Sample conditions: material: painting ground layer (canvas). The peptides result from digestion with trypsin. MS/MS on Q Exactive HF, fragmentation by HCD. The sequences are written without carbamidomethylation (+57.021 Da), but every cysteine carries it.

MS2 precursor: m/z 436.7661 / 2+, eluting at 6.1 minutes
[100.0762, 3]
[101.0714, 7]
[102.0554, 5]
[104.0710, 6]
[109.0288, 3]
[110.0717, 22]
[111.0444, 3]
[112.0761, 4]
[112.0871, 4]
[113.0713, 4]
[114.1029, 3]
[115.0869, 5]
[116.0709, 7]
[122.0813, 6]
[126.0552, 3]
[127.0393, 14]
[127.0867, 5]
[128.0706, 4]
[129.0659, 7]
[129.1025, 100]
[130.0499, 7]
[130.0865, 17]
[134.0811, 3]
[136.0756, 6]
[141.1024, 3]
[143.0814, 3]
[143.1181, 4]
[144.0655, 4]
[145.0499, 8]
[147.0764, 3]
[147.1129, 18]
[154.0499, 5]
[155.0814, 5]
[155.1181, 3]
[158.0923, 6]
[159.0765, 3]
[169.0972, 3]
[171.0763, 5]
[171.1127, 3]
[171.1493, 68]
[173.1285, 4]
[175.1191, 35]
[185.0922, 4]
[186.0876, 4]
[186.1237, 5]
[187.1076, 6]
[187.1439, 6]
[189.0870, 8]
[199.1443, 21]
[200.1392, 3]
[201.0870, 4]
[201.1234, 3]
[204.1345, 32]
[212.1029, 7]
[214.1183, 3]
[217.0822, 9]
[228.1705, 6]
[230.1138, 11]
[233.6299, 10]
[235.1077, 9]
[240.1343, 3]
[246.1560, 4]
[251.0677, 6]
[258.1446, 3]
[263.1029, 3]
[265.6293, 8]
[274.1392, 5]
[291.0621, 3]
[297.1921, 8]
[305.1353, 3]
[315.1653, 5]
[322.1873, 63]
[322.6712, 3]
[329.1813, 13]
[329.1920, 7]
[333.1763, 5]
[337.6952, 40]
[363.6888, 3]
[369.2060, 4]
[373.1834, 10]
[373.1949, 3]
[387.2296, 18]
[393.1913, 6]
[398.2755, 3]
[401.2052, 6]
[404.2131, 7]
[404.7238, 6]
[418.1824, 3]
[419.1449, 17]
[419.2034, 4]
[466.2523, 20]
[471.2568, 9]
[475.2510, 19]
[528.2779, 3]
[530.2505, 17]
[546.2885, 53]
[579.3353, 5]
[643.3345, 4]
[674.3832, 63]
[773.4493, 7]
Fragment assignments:
E immonium 102.06
y1-H2O 129.10
y1-NH3 130.09
y1 147.11
a2 171.15
y2-H2O 186.12
y2-NH3 187.11
b2 199.14
y2 204.13
int. AAA 214.12
y3-H2O 315.17
y7-NH3²⁺ 329.18
y3 333.18
y7²⁺ 337.70
y8²⁺ 387.23
b4 398.28
y4 404.21
y5 475.25
y6-H2O 528.28
y6 546.29
y7 674.38
y8 773.45
Candidate peptides: {"VVKAAAEGK": "99%"}
Intensity explained: 48% | Bond coverage: 8 of 8 | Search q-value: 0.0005 | Neutral mass: 871.518 Da